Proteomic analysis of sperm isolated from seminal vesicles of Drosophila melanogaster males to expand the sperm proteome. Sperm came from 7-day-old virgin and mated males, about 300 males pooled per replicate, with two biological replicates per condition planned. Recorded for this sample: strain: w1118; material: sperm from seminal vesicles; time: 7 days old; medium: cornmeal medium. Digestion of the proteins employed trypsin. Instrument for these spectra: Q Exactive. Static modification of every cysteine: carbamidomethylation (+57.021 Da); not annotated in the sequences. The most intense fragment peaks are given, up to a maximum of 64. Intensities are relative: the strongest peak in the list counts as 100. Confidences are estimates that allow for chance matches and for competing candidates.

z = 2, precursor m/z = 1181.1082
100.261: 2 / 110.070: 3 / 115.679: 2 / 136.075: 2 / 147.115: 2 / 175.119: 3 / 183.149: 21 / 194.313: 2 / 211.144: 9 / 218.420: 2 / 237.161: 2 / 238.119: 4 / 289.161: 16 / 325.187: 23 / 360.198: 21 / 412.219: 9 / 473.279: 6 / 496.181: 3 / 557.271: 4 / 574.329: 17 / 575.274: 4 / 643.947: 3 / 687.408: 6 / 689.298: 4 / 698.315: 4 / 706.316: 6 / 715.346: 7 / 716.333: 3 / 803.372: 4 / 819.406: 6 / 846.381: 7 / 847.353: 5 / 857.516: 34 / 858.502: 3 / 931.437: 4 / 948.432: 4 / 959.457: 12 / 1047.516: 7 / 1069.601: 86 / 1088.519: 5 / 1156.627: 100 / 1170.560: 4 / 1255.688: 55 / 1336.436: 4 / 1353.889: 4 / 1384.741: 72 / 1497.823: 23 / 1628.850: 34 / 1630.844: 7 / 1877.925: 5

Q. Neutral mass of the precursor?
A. Using (m/z − 1.00728) × 2, the mass is 2360.202 Da.

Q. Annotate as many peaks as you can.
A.
ion	m/z
imm(Y)	136.08
y1	175.12
int PI-CO	183.15
int PI	211.14
b3-H2O	238.12
y3	289.16
int PIN	325.19
y4	360.20
int PINS	412.22
y5	473.28
int NSYM	496.18
y6	574.33
y7	687.41
int PINSYM	706.32
b7-H2O	715.35
b7-NH3	716.33
b8-H2O	846.38
b8-NH3	847.35
y9	857.52
b9-H2O	959.46
y11	1069.60
b10-H2O	1088.52
y12	1156.63
y13	1255.69
y14	1384.74
y15	1497.82
y16	1628.85

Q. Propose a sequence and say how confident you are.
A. GTPINSYMIEVSPDGLITLAGGR 99%